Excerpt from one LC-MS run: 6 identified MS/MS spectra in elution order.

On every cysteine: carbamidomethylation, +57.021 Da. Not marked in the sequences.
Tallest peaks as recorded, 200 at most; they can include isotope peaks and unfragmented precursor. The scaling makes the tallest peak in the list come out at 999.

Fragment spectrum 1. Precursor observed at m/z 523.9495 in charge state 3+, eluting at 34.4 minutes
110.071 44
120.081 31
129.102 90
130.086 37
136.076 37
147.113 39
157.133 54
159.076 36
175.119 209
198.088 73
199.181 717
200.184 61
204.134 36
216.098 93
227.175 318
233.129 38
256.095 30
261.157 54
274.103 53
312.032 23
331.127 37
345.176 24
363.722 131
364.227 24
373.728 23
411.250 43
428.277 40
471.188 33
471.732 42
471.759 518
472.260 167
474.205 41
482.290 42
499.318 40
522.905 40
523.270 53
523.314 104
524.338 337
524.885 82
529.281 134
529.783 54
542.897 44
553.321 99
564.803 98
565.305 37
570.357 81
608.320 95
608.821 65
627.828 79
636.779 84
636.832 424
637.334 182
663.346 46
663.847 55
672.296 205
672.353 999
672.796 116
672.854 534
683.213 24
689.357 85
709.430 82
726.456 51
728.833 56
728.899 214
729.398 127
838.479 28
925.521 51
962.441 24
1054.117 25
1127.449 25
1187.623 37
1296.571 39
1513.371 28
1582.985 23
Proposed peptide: ILAGSADSEGVAAPRR
Match confidence: confident, 99%
Protein: ProSAAS (PCSK1N, Q9UHG2)
Neutral mass: 1568.827 Da
Ions assigned:
175.12,y1
428.28,y3
499.32,y4
570.36,y5
363.72,y7 2+
471.76,y9 2+
529.28,y10 2+
564.80,y11 2+
608.32,y12 2+
636.83,y13 2+
672.35,y14 2+
227.18,b2
411.25,y3-NH3
482.29,y4-NH3
553.32,y5-NH3
627.83,y13-H2O 2+
663.35,y14-H2O 2+
689.36,b15-H2O 2+
199.18,a2
198.09,internal AGS-H2O
216.10,internal AGS
256.10,internal SAD-H2O
274.10,internal SAD
331.13,internal GSAD
200.18,a2 isotope
364.23,y7 2+ isotope
472.26,y9 2+ isotope
529.78,y10 2+ isotope
565.31,y11 2+ isotope
608.82,y12 2+ isotope
637.33,y13 2+ isotope
663.85,y14-H2O 2+ isotope
672.85,y14 2+ isotope

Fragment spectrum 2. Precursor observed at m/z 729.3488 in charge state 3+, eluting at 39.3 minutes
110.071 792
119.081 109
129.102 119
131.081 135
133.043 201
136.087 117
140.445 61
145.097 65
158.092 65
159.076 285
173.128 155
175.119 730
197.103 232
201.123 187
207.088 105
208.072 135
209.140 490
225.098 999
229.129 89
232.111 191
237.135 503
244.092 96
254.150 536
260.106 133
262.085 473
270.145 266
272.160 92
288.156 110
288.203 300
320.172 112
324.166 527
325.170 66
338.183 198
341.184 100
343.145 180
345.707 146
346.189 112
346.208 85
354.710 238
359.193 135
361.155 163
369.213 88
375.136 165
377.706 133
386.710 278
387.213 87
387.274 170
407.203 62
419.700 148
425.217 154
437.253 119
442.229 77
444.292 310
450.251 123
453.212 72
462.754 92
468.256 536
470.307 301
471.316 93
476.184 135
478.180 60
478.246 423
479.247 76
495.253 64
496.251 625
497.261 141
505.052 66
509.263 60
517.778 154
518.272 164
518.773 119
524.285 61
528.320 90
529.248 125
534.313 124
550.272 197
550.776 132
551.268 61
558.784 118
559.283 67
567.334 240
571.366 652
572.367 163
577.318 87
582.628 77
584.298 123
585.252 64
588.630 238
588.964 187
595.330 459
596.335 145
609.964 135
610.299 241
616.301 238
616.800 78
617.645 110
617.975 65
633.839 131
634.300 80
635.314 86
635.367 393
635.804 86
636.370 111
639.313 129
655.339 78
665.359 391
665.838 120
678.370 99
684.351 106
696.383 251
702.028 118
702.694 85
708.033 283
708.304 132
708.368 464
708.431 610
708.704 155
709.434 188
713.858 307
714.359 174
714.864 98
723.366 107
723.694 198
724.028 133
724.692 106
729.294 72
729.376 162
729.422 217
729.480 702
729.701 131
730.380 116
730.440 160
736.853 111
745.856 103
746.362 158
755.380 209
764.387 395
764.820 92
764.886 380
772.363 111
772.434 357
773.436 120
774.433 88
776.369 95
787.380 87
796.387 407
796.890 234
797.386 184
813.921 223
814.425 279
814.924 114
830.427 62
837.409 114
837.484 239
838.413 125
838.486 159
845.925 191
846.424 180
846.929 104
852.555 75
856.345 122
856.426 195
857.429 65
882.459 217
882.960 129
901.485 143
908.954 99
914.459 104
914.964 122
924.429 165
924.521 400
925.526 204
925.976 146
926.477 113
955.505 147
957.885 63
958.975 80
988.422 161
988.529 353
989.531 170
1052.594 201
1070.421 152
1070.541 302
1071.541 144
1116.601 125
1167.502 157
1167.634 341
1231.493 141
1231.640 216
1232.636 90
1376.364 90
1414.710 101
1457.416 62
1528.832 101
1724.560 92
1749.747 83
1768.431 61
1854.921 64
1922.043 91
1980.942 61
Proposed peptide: ASISHVTCVDQSEHTM[Oxidation]VLR
Match confidence: confident, 99%
Protein: Phospholipid transfer protein C2CD2L (C2CD2L, O14523)
Neutral mass: 2185.025 Da
Ions assigned:
175.12,y1
288.20,y2
387.27,y3
534.31,y4
635.37,y5
772.43,y6
386.71,y6 2+
558.78,y9 2+
616.30,y10 2+
665.84,y11 2+
745.86,y12 2+
159.08,b2
272.16,b3
359.19,b4
496.25,b5
595.33,b6
696.38,b7
478.25,b9 2+
158.09,y1-NH3
755.38,y6-NH3
377.71,y6-H2O 2+
442.23,y7-H2O 2+
550.27,y9-NH3 2+
584.30,y10-CH4SO 2+
736.85,y12-H2O 2+
254.15,b3-H2O
341.18,b4-H2O
577.32,b6-H2O
678.37,b7-H2O
419.70,b8-H2O 2+
634.30,b12-H2O 2+
131.08,a2
468.26,a5
270.15,internal SIS-H2O
288.16,internal SIS
320.17,internal ISH-H2O
324.17,internal SHV
338.18,internal ISH
343.15,internal VTC-H2O
361.16,internal VTC
375.14,internal CVD
425.22,internal SISH
437.25,internal ISHV
476.18,internal TCVD
110.07,imm(H)
133.04,imm(C(cam))
325.17,internal SHV isotope
387.21,y6 2+ isotope
550.78,y9-NH3 2+ isotope
559.28,y9 2+ isotope
596.34,b6 isotope
616.80,y10 2+ isotope
636.37,y5 isotope
746.36,y12 2+ isotope
773.44,y6 isotope
774.43,y6 2nd isotope

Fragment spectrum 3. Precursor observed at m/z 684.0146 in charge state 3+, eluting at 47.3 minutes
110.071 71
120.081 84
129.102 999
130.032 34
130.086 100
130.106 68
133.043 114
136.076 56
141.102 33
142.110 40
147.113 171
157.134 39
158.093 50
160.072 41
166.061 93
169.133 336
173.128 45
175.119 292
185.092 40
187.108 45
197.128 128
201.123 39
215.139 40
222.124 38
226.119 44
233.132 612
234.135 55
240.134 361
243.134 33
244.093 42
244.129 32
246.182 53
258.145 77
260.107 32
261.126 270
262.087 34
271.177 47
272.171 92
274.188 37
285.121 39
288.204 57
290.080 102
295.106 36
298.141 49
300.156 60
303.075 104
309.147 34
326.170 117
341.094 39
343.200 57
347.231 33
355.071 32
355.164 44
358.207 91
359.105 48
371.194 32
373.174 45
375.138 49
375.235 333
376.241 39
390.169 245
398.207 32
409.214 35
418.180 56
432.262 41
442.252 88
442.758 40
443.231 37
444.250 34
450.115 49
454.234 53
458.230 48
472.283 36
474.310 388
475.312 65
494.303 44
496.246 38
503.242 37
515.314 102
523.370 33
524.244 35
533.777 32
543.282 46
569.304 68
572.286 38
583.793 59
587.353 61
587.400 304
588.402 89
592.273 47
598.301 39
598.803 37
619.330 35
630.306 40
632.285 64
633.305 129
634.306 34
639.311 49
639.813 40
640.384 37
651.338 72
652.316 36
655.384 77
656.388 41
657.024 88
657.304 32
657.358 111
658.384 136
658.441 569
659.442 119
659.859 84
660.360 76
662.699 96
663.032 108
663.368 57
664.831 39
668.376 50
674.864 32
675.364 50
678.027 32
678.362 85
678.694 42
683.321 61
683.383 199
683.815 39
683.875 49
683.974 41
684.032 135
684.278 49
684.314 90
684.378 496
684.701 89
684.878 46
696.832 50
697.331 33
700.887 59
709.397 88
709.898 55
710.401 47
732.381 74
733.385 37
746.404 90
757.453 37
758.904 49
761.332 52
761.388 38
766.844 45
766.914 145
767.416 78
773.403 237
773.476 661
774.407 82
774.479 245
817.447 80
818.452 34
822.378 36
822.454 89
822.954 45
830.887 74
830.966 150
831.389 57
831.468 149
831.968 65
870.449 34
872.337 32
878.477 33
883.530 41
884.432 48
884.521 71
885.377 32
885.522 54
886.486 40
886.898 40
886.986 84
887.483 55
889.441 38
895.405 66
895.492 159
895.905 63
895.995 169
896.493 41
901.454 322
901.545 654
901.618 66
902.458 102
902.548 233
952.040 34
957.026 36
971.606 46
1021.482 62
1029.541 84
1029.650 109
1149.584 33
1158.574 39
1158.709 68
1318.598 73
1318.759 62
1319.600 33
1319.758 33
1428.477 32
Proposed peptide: M[Oxidation]LEKDVCEKQDALVSLR
Match confidence: fairly confident, 90%
Protein: Protein RUFY3 (RUFY3, Q7L099)
Neutral mass: 2049.022 Da
Ions assigned:
175.12,y1
288.20,y2
375.24,y3
261.13,b2
390.17,b3
158.09,y1-NH3
271.18,y2-NH3
358.21,y3-NH3
442.25,y8-H2O 2+
197.13,b2-CH4SO
326.17,b3-CH4SO
233.13,a2
300.16,internal DAL
343.20,internal KDV
355.16,internal EKD-H2O
373.17,internal EKD
133.04,imm(C(cam))
234.14,a2 isotope
376.24,y3 isotope
442.76,y8-H2O 2+ isotope

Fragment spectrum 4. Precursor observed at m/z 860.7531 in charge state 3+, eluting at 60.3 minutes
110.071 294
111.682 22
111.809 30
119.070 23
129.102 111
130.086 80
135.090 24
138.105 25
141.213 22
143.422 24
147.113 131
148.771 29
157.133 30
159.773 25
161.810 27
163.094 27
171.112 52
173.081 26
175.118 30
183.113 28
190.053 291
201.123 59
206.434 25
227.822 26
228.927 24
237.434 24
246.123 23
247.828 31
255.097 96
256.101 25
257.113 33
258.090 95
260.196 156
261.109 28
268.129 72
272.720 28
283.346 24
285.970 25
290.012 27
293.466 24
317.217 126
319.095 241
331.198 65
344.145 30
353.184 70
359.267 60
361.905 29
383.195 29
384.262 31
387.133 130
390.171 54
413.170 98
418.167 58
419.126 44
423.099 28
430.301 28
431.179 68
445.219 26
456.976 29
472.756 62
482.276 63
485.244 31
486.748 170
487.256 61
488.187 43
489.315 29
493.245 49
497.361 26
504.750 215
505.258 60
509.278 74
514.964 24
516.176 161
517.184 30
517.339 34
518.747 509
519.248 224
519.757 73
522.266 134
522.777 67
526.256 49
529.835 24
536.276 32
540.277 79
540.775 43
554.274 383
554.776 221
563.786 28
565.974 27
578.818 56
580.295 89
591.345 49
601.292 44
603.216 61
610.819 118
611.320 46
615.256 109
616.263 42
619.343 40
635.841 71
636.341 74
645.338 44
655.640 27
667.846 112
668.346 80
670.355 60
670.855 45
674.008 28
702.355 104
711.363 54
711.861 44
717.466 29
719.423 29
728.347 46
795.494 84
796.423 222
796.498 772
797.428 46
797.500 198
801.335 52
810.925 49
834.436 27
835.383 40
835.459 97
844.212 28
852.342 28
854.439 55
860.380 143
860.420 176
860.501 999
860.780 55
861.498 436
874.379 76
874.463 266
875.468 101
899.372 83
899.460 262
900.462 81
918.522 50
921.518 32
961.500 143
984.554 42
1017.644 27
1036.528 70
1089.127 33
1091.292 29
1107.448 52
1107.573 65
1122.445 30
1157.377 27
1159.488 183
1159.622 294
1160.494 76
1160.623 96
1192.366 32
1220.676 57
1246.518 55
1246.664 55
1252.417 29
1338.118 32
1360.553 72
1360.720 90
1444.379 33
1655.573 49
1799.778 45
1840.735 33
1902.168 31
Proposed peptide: [Acetyl]-M[Oxidation]EVPRLDHALNSPTSPCEEVIK
Match confidence: fairly confident, 90%
Protein: Phytanoyl-CoA hydroxylase-interacting protein-like (PHYHIPL, Q96FC7)
Neutral mass: 2579.237 Da
Ions assigned:
147.11,y1
260.20,y2
359.27,y3
580.30,y10 2+
190.05,b1
319.10,b2
418.17,b3
518.75,b8 2+
554.27,b9 2+
610.82,b10 2+
129.10,y1-H2O
130.09,y1-NH3
728.35,y13-H2O 2+
255.10,b2-CH4SO
702.36,b12-H2O 2+
390.17,a3
383.20,internal PTSP
387.13,internal PCE
419.13,internal CEE
482.28,internal EVPR
516.18,internal PCEE
110.07,imm(H)
256.10,b2-CH4SO isotope
517.18,internal PCEE isotope
519.25,b8 2+ isotope
554.78,b9 2+ isotope
611.32,b10 2+ isotope

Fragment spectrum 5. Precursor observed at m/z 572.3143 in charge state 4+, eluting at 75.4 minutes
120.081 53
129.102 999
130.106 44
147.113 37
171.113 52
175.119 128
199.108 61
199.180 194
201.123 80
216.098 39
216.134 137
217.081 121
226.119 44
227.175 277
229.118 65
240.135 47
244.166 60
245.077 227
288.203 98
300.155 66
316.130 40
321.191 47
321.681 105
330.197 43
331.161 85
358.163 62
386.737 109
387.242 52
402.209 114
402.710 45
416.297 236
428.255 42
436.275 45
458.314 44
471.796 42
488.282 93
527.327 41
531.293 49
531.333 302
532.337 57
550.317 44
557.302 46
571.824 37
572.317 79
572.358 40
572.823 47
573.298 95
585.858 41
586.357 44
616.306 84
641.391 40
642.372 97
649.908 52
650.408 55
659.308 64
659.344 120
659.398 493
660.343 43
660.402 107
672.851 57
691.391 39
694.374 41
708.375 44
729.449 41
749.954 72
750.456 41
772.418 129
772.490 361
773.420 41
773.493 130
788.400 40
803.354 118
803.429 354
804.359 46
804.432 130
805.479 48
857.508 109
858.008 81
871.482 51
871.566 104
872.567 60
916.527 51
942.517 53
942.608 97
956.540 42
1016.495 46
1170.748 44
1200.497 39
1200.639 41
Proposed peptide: SKDELSQAEKDLAVLQDKLR
Match confidence: confident, 99%
Protein: Disabled homolog 2-interacting protein (DAB2IP, Q5VWQ8)
Neutral mass: 2285.228 Da
Ions assigned:
175.12,y1
288.20,y2
416.30,y3
531.33,y4
330.20,y5 2+
386.74,y6 2+
436.28,y7 2+
471.80,y8 2+
216.13,b2
331.16,b3
321.19,y5-H2O 2+
321.68,y5-NH3 2+
199.11,b2-NH3
572.32,precursor 4+
300.16,internal DLA
358.16,internal DEL
387.24,y6 2+ isotope
532.34,y4 isotope

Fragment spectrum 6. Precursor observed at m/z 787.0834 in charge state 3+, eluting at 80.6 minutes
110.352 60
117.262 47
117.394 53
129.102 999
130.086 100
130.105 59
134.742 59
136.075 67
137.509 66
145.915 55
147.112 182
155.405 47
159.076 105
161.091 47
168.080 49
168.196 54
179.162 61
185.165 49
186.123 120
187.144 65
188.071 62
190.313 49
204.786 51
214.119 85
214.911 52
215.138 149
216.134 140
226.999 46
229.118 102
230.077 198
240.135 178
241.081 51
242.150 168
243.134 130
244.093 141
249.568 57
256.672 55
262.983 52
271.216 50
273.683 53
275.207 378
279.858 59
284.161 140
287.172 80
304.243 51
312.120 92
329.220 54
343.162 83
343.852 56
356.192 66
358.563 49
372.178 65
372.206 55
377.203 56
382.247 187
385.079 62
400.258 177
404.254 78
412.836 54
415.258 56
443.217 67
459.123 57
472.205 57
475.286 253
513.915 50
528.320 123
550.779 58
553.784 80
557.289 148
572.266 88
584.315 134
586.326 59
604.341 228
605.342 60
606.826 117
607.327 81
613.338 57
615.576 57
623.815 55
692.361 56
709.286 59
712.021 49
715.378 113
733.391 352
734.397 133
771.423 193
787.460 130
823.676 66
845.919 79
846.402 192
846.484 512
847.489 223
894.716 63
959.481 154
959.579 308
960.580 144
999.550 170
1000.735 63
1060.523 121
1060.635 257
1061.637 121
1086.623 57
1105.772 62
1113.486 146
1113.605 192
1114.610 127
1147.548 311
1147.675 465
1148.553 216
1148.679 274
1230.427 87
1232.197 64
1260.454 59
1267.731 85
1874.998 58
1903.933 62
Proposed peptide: ASKLQNELDNVSTLLEEAEKK
Match confidence: confident, 99%
Protein: Myosin-10 (MYH10, P35580)
Neutral mass: 2358.228 Da
Ions assigned:
147.11,y1
275.21,y2
404.25,y3
475.29,y4
604.34,y5
733.39,y6
734.40,y19 3+
159.08,b2
287.17,b3
400.26,b4
528.32,b5
557.29,b10 2+
606.83,b11 2+
129.10,y1-H2O
130.09,y1-NH3
586.33,y5-H2O
715.38,y6-H2O
382.25,b4-H2O
377.20,b7-H2O 2+
130.11,y1-H2O isotope
605.34,y5 isotope
607.33,b11 2+ isotope

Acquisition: The sample was prepared from Homo sapiens. Recorded for this sample: clinical group: histologically normal; time: adult; material: frontal cortex; extract: basic reversed-phase peptide fractionation; method: basic reversed-phase fractionation, LTQ Orbitrap Elite; fraction: 19. Proteins were subjected to digestion with trypsin. Fragmentation: HCD.